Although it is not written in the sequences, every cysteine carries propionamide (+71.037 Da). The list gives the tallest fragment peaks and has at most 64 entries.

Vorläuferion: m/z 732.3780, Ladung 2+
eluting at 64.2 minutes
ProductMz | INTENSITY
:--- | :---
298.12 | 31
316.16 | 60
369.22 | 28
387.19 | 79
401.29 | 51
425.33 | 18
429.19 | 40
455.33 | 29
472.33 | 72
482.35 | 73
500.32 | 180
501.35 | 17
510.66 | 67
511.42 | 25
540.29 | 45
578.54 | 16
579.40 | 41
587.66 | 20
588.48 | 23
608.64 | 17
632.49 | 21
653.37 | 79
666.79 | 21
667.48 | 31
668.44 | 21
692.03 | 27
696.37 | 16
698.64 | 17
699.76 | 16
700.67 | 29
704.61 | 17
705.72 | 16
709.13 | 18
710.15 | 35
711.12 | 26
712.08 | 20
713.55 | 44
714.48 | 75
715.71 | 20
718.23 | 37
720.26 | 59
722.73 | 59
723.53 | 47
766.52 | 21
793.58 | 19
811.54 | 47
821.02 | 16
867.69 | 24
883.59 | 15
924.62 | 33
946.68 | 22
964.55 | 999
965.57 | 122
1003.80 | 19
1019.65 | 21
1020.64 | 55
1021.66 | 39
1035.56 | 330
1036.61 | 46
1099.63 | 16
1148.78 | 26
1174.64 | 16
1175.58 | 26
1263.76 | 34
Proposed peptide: LSDIAPTILDM(+15.99)MK 55% or LSDIAPTILDMM(+15.99)K 45%
The site of the modification is ambiguous.
Protein: 2,3-bisphosphoglycerate-independent phosphoglycerate mutase (gpmI, Q181T7)
Neutral mass: 1462.741 Da
Annotated peaks for the first candidate:
964.55  y8
1035.56  y9
500.32  b5
965.57  y8 iso1
653.37  y5
482.35  b5-H2O
472.33  a5
316.16  b3
401.29  a4
811.54  b8
1036.61  y9 iso1
540.29  y4
579.40  b6-H2O
429.19  b4
1263.76  y11
924.62  b9
298.12  b3-H2O
1148.78  y10
766.52  y6
632.49  y11^2
501.35  b5 iso1

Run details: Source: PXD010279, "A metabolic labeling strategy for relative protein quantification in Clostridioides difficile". The sample was taken from Clostridioides difficile 630. Sample details: strain: 630Δerm; material: cells; extract: cytosolic protein fraction; medium: brain heart infusion (BHI) complex medium; time: late exponential phase; internal standard: 15N-labelled cells grown on 15N-CDCM. Enzyme used for proteolysis: trypsin. Instrument: LTQ Orbitrap Velos (fragmentation by CID). Fragment tolerance: 0.5 m/z.